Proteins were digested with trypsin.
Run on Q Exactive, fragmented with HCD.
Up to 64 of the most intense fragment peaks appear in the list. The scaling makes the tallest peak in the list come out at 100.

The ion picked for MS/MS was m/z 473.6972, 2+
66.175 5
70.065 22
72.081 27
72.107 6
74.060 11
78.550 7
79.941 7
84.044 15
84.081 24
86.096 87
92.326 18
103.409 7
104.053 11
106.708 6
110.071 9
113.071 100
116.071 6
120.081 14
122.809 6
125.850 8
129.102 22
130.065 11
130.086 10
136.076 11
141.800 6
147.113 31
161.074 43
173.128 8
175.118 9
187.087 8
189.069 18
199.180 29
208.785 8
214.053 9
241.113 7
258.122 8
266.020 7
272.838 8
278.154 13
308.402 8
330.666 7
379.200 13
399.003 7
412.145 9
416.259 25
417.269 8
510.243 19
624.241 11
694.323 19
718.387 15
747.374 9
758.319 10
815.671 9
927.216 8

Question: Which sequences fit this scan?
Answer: GMTM(ox)MTMK (0.95)

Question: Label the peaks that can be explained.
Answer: 147.113 is y_1; 278.154 is y_2; 379.200 is y_3; 510.243 is y_4; 758.319 is y_6; 189.069 is b_2; 129.102 is y_1-18; 130.086 is y_1-17; 694.323 is y_6-64; 161.074 is a_2; 74.060 is imm. T; 84.081 is imm. K-17; 104.053 is imm. M

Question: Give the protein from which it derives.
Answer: Polygalacturonase (At4g23500, A0A5S9XVT1, Arabidopsis thaliana), residues 360 to 367 (not unique: other genes encoding it, 3).